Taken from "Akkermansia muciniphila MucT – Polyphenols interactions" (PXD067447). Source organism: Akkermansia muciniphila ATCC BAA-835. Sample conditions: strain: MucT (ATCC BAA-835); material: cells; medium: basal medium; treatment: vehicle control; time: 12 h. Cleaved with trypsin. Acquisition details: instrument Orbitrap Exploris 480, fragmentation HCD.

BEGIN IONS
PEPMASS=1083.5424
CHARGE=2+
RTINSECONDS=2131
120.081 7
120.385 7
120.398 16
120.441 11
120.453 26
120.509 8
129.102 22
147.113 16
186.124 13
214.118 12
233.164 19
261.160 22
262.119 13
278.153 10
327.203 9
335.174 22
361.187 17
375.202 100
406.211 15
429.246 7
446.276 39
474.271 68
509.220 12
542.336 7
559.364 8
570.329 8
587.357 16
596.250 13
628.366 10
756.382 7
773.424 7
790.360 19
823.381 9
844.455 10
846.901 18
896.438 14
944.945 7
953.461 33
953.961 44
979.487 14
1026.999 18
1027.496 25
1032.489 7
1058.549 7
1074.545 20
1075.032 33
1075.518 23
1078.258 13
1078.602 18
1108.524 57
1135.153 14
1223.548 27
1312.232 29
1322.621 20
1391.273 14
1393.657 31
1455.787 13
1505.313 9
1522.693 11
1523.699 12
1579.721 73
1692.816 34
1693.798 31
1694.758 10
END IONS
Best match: IFNVLGEAVDERGGLSCAGMK (99%)
Modifications: none
Precursor mass error: +4.3 ppm
Bonds covered: 18 of 20
Organism: Akkermansia muciniphila
Precursor neutral mass: 2165.070 Da
Order not shown by the fragments: G13-L15
Peak annotations:
120.081 → imm(F)
129.102 → y1-H2O
147.113 → y1
186.124 → NV-CO internal
214.118 → NV internal
233.164 → a2
261.160 → b2
262.119 → FN internal
278.153 → y2
327.203 → NVL internal
335.174 → y3
361.187 → FNV internal
375.202 → b3
406.211 → y4
446.276 → a4
474.271 → b4
509.220 → y5
570.329 → b5-NH3
587.357 → b5
596.250 → y6
773.424 → b7
790.360 → y16²⁺
823.381 → y9
844.455 → b8
846.901 → y17²⁺
896.438 → y18²⁺
944.945 → y19-NH3²⁺
953.461 → y19²⁺
953.961 → y19²⁺ iso1
979.487 → y10
1026.999 → y20²⁺
1027.496 → y20²⁺ iso1
1058.549 → b10
1075.032 → prec-NH3²⁺
1108.524 → y11
1223.548 → y12
1322.621 → y13
1393.657 → y14
1522.693 → y15
1523.699 → y15 iso1
1579.721 → y16
1692.816 → y17